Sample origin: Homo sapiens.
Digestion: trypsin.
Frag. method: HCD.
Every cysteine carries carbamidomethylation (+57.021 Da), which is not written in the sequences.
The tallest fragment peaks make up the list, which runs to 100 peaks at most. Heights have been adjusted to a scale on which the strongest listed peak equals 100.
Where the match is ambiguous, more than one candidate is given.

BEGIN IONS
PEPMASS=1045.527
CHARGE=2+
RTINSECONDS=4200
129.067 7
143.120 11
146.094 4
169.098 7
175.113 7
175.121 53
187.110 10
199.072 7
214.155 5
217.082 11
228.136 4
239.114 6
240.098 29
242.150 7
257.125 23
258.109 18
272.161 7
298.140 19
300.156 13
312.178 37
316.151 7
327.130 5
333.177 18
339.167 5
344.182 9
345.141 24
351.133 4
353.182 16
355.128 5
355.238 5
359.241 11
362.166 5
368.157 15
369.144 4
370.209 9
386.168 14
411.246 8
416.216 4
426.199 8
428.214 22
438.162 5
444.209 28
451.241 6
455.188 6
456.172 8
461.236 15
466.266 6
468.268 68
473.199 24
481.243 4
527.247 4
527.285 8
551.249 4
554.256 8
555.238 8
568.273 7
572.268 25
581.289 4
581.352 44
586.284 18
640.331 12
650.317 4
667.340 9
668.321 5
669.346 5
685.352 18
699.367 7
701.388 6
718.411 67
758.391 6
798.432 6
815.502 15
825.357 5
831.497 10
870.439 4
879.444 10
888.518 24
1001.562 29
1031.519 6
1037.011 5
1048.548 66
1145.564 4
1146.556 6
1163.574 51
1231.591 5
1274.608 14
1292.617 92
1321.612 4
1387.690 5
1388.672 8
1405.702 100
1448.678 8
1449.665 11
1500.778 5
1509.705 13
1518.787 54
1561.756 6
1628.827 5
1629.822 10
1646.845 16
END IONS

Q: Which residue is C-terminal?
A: Arginine, symbol R.

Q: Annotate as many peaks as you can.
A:
y1 +R 175.121
y2 +H 312.178
y3 +V 411.246
y4 +G 468.268
y5 +L 581.352
y6 +H 718.411
y7 +I 831.497
y8 +G 888.518
y9 +C 1048.548
y10 +D 1163.574
y11 +E 1292.617
y12 +L 1405.702
y13 +L 1518.787
y14 +Q 1646.845
b2 +VS 187.110
b3 +E 316.151
b4 +Q 444.209
b5 +Q 572.268
b6 +L 685.352
b7 +L 798.432
b13 1509.705
y4-NH3 451.241
y6-NH3 701.388
y9-NH3 1031.519
y10-H2O 1145.564
y10-NH3 1146.556
y11-H2O 1274.608
y12-H2O 1387.690
y12-NH3 1388.672
y13-H2O 1500.778
y14-H2O 1628.827
y14-NH3 1629.822
y15-NH3++ 879.444
b2-H2O 169.098
b3-H2O 298.140
b4-H2O 426.199
b5-H2O 554.256
b5-NH3 555.238
b6-H2O 667.340
b6-NH3 668.321
a4 416.216
parent-NH3++ 1037.011
internal-SE-H2O 199.072
internal-QL-CO 214.155
internal-SE 217.082
internal-EQ-H2O 240.098
internal-QL 242.150
internal-QQ 257.125
internal-EQ 258.109
internal-SEQ-H2O 327.130
internal-SEQ 345.141
internal-EQQ-H2O 368.157
internal-QQL 370.209
internal-EQQ 386.168
internal-SEQQ 473.199

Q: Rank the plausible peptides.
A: VSEQQLLEDCGIHLGVHR
Assignment confidence: 0.99

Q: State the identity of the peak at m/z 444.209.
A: It is b4 at m/z 444.209: the first 4 residues (VSEQ), charge 1+.

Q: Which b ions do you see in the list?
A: b2, b3, b4, b5, b6, b7 and b13.

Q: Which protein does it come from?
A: NAD(+) hydrolase SARM1 (SARM1, Q6SZW1), residues 518 to 535.